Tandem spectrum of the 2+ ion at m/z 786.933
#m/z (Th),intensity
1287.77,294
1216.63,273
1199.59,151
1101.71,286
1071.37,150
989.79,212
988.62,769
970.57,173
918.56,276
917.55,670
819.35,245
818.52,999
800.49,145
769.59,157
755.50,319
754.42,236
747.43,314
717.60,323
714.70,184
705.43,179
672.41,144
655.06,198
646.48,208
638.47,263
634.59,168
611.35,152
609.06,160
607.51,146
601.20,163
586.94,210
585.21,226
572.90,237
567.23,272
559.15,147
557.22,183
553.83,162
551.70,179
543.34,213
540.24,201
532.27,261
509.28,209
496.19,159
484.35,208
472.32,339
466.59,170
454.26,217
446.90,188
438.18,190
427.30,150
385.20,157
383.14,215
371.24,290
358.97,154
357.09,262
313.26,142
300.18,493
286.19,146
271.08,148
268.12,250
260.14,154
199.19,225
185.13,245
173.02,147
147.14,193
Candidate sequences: {"ATIADIAVATNSGQIK": "99%"}
Mods: none
Monoisotopic mass: 1571.8519 Da
Source protein: Enolase (eno, B8I4U1)
Precursor neutral mass: 1571.851 Da
Specificity: one end was not made by the enzyme
Order not shown by the fragments: A1-T2, S12-Q14
Assignments:
m/z 147.14: y(1)
m/z 173.02: b(2)
m/z 260.14: y(2)
m/z 268.12: b(3)-H2O
m/z 286.19: b(3)
m/z 371.24: y(3)-NH3
m/z 427.30: y(4)-H2O
m/z 454.26: b(5)-H2O
m/z 472.32: b(5)
m/z 532.27: y(5)
m/z 609.06: y(12)++
m/z 638.47: b(7)-H2O
m/z 646.48: y(6)
m/z 747.43: y(7)
m/z 755.50: b(8)
m/z 800.49: y(8)-H2O
m/z 818.52: y(8)
m/z 819.35: y(8) iso1
m/z 917.55: y(9)
m/z 918.56: y(9) iso1
m/z 970.57: y(10)-H2O
m/z 988.62: y(10)
m/z 989.79: y(10) iso1
m/z 1101.71: y(11)
m/z 1216.63: y(12)
m/z 1287.77: y(13)

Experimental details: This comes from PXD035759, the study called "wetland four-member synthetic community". Sample details: organism: Ruminiclostridium cellulolyticum + Desulfovibrio vulgaris + Methanospirillum hungatei + Methanosaeta concilii; strain: H10 + Hildenborough + JF-1 + GP6; material: cells (quad-culture cell pellet); medium: modified VM medium with 10 g/L cellulose. Enzyme: trypsin. Which instrument and fragmentation? LTQ Orbitrap Elite and HCD. Fragment m/z values are accurate only to about 0.5.